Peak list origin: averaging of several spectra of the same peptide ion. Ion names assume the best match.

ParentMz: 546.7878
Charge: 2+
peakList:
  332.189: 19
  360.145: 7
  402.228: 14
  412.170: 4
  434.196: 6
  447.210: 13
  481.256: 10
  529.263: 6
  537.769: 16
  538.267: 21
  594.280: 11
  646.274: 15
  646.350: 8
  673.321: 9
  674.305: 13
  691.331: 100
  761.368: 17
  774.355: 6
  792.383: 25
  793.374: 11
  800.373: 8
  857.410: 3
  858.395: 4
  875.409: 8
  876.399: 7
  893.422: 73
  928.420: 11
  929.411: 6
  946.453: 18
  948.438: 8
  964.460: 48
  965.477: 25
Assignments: 332.189 = y3 +GQK, 447.210 = y4 +D, 594.280 = y5 +F, 691.331 = y6 +P, 792.383 = y7 +T, 893.422 = y8 +T, 964.460 = y9 +A, 402.228 = b4, 646.350 = b6 +PF, 761.368 = b7 +D, 946.453 = b9 +GQ, 673.321 = y6-H2O, 674.305 = y6-NH3, 774.355 = y7-H2O, 875.409 = y8-H2O, 876.399 = y8-NH3, 800.373 = b8-H2O, 929.411 = b9-NH3, 537.769 = p-H2O 2+, 538.267 = p-NH3 2+, 360.145 = internal PFD, 793.374 = y7 isotope, 965.477 = y9 isotope
Candidate: KATTPFDGQK
Match confidence: 0.99
Modified residues: none; Elemental formula: C48H77N13O16; Theoretical neutral mass: 1091.5611 Da; Backbone bonds with an ion: 8 of 9; Protein: Phosphoglucomutase, cytoplasmic 1 (P93804); Protein positions: 9-18; Species: Zea mays; Residues the ladder does not order: G8-Q9

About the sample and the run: Species: Zea mays. Method used for fragmentation: CID.